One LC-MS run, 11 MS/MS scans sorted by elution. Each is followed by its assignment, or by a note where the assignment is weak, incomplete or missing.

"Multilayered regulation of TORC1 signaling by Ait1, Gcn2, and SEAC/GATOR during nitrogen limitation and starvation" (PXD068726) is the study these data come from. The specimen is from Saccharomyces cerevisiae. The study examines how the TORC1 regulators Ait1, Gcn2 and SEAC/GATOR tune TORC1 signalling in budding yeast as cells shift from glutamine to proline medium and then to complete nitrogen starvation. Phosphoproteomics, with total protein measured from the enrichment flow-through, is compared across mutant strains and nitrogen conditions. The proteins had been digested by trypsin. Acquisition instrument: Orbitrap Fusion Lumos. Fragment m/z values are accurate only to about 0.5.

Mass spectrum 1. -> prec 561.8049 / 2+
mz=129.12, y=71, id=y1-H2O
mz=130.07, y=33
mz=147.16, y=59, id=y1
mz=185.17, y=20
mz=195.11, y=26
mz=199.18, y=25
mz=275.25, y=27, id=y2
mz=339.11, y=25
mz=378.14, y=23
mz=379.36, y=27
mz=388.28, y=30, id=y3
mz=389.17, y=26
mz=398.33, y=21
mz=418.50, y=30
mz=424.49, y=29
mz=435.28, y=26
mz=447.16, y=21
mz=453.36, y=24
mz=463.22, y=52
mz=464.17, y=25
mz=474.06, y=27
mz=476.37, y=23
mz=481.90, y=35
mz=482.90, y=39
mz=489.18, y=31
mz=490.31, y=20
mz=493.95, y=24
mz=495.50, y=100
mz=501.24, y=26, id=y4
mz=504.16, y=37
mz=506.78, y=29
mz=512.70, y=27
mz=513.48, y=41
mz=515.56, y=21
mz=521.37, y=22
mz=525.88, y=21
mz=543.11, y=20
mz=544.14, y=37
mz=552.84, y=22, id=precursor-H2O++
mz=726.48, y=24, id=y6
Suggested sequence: QTS(ph)PQLLKK (confidence 95%); or QT(ph)SPQLLKK (confidence 5%)

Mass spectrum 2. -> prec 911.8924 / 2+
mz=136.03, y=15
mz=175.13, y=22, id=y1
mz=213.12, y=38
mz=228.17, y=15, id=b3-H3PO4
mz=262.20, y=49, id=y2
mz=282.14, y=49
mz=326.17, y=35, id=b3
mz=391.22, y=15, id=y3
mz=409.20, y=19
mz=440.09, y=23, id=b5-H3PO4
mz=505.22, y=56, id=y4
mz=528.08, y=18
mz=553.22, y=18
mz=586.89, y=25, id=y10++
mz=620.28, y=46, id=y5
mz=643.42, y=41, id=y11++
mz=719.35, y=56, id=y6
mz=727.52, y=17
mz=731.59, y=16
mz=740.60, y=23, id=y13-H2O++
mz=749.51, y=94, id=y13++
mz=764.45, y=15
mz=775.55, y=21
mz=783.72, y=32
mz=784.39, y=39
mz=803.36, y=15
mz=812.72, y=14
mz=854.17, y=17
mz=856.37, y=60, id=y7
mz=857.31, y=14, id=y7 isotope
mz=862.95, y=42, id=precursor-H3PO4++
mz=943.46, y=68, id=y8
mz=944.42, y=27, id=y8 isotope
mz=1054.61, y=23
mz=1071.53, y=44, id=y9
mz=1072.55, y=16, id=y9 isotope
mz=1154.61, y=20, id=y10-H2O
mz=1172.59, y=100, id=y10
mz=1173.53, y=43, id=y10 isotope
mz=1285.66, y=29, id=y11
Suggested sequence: TGS(ph)PDITQSHVDNESR (confidence 98%)

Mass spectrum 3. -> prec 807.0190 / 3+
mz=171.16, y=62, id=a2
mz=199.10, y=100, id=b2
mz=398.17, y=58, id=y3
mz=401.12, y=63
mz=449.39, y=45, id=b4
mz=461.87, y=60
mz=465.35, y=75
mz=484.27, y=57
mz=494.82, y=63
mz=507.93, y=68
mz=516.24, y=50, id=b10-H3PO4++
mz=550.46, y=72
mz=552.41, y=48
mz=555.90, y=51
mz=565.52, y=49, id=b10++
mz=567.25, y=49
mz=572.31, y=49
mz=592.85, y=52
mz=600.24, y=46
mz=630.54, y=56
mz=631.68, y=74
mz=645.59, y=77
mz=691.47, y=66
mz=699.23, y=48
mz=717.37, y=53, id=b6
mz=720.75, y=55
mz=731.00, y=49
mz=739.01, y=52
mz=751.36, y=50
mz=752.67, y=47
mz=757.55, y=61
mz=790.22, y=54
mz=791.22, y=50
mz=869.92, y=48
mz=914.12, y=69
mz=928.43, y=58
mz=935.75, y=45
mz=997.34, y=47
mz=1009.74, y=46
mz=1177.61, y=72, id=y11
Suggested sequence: TPSYS(ph)TSSHTIASGGNYTEHNK (confidence 15%); or TPS(ph)YSTSSHTIASGGNYTEHNK (confidence 15%); or TPSY(ph)STSSHTIASGGNYTEHNK (confidence 15%); or TPSYSTS(ph)SHTIASGGNYTEHNK (confidence 10%)

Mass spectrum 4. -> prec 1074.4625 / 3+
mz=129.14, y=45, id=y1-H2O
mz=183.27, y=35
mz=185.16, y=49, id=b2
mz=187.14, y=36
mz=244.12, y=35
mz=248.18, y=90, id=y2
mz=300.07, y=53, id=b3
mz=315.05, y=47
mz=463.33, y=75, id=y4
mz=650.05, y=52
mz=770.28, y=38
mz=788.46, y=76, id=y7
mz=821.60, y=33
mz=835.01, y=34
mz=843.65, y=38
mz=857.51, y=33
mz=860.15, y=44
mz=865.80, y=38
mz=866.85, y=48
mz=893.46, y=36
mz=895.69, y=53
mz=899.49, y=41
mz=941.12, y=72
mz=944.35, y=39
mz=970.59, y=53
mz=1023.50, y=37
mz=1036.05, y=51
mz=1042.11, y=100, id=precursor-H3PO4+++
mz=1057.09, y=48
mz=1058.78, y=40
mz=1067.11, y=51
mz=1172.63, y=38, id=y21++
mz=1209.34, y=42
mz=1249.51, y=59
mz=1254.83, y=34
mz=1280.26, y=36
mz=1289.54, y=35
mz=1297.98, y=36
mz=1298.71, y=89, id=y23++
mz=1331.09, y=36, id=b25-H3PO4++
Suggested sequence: LADQTPHDDNSENC(cam)PNRSGGST(ph)PLDSQTK (confidence 55%); or LADQTPHDDNSENC(cam)PNRSGGS(ph)TPLDSQTK (confidence 15%); or LADQTPHDDNSENC(cam)PNRS(ph)GGSTPLDSQTK (confidence 10%); or LADQTPHDDNS(ph)ENC(cam)PNRSGGSTPLDSQTK (confidence 5%)

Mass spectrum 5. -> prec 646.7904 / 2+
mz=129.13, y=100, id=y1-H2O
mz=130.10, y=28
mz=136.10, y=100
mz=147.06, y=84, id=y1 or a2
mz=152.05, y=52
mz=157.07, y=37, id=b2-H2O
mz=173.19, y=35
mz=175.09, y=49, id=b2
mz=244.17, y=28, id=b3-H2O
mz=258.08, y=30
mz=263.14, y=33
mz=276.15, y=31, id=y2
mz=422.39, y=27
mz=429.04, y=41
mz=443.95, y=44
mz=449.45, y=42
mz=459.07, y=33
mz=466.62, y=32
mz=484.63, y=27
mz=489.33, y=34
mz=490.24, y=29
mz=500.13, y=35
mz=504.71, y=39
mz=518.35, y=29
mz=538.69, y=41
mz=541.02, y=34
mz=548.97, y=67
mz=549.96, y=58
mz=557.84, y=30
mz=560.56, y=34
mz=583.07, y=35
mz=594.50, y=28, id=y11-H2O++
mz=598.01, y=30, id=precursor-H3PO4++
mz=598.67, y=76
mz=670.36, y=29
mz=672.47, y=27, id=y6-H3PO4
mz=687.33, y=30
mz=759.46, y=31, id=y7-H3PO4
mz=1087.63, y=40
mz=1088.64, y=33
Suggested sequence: SSSSSSS(ph)ITLEK (confidence 65%); or SSSSSS(ph)SITLEK (confidence 15%); or SSSSSSSIT(ph)LEK (confidence 5%)

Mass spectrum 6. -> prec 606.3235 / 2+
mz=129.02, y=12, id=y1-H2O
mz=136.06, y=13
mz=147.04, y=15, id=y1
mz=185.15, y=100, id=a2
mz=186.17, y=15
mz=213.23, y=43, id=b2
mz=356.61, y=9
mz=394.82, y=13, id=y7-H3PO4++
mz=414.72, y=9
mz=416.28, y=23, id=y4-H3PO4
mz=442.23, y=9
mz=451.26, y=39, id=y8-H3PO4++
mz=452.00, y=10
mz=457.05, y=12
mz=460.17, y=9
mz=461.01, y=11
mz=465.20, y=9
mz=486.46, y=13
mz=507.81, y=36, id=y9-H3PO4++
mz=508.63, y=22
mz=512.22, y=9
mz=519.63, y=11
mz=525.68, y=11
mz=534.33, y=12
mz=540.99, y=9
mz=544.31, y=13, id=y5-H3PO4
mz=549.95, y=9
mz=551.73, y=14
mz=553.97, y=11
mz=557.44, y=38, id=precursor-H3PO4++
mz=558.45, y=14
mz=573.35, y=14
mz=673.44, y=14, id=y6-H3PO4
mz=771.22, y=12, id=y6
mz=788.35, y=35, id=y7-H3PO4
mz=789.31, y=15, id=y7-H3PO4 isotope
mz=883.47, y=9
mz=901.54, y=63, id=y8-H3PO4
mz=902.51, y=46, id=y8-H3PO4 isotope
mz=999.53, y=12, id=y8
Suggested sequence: VIIDEKVST(ph)K (confidence 75%); or VIIDEKVS(ph)TK (confidence 20%)

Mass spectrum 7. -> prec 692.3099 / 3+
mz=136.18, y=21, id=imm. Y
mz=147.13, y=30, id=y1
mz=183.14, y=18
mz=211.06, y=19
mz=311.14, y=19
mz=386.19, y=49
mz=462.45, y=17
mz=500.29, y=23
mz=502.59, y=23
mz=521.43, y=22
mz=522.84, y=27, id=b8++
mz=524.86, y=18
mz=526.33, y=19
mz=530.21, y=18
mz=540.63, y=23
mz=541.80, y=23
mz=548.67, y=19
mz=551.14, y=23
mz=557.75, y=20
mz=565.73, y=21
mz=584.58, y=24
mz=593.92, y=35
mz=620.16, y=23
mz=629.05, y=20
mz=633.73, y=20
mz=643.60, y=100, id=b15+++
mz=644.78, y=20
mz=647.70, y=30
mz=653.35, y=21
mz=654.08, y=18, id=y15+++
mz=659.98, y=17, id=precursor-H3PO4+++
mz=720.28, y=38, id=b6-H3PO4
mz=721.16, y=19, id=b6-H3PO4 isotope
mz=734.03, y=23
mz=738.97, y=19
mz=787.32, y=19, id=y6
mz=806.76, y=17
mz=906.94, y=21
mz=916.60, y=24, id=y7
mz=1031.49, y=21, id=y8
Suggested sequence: DRDYS(ph)TPEDEEELIRK (confidence 60%); or DRDYST(ph)PEDEEELIRK (confidence 15%); or DRDY(ph)STPEDEEELIRK (confidence 10%)

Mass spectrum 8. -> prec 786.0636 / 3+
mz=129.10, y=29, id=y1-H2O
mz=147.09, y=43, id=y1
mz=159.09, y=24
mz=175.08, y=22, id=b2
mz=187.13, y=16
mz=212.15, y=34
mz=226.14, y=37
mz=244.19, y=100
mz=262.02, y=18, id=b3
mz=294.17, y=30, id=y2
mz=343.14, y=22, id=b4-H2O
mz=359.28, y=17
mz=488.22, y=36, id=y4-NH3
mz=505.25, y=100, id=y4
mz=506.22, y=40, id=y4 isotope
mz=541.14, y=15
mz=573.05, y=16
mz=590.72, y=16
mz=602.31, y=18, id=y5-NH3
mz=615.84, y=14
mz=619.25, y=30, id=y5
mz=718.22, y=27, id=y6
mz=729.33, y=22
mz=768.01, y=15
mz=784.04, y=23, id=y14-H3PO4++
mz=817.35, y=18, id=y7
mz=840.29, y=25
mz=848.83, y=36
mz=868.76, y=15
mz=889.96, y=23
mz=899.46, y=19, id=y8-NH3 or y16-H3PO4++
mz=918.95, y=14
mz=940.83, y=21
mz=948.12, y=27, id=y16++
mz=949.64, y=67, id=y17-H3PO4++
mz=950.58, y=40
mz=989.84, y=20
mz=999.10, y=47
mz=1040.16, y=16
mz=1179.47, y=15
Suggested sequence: SSSVTTELQRPSS(ph)VVVNPNFK (confidence 55%); or SSSVTTELQRPS(ph)SVVVNPNFK (confidence 40%)

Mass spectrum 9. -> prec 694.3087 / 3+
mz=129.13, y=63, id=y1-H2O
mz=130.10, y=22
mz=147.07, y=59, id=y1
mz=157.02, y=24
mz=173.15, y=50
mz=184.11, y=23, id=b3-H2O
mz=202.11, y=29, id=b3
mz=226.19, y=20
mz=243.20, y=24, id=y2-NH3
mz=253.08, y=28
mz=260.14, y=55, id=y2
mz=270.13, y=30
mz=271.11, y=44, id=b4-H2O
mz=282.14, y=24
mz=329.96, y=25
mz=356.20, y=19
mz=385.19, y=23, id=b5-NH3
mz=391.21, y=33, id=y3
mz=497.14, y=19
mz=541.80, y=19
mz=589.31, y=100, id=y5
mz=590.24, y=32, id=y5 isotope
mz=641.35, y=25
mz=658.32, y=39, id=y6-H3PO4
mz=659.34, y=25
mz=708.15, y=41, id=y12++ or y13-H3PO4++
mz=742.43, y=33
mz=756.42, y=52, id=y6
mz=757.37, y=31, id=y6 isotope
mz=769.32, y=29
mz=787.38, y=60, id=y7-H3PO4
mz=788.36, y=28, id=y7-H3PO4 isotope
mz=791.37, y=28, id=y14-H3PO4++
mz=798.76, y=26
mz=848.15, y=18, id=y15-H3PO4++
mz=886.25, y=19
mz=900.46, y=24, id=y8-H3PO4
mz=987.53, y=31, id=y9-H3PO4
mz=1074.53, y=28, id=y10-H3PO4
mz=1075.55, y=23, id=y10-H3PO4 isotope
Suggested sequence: GGSSLS(ph)PDKSSLES(ph)PTMLK (confidence 90%)

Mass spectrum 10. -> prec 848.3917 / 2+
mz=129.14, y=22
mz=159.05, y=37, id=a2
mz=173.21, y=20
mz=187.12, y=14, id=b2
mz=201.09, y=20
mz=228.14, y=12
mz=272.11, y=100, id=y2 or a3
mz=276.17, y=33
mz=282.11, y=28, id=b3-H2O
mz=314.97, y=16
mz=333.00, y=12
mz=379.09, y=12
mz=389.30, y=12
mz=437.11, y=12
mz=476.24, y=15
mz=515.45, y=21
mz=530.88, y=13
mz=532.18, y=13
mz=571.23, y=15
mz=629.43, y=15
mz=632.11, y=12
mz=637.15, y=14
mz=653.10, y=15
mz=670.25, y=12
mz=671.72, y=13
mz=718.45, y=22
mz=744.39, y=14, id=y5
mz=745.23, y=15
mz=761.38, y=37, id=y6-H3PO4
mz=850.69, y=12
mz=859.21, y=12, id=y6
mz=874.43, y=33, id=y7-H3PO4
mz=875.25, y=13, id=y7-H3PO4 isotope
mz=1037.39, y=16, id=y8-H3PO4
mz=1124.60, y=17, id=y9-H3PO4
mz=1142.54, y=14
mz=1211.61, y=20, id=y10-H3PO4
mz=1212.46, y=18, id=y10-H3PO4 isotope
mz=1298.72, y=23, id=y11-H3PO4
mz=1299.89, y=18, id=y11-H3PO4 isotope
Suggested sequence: VSLSSSYIDQYT(ph)PR (confidence 99%)

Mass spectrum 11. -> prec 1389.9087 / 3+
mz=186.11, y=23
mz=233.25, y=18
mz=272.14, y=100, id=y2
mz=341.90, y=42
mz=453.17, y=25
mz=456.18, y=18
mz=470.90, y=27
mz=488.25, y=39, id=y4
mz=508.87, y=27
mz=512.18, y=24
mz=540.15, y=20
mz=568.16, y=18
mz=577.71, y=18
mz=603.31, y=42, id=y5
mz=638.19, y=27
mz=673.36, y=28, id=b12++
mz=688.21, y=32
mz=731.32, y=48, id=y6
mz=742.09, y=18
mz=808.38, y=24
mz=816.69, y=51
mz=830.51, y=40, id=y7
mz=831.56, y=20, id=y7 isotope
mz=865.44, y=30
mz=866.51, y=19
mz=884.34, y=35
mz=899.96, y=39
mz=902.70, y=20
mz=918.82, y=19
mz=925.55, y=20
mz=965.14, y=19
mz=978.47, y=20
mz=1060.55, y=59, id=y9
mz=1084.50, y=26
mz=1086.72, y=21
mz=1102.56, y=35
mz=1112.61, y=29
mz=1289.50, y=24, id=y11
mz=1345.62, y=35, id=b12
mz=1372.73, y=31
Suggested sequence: IYGKPVQEEDADIDNLPS(ph)DEEPYT(ph)NDDDVQDSEPR (confidence 75%); or IY(ph)GKPVQEEDADIDNLPSDEEPYT(ph)NDDDVQDSEPR (confidence 5%); or IYGKPVQEEDADIDNLPS(ph)DEEPY(ph)TNDDDVQDSEPR (confidence 5%)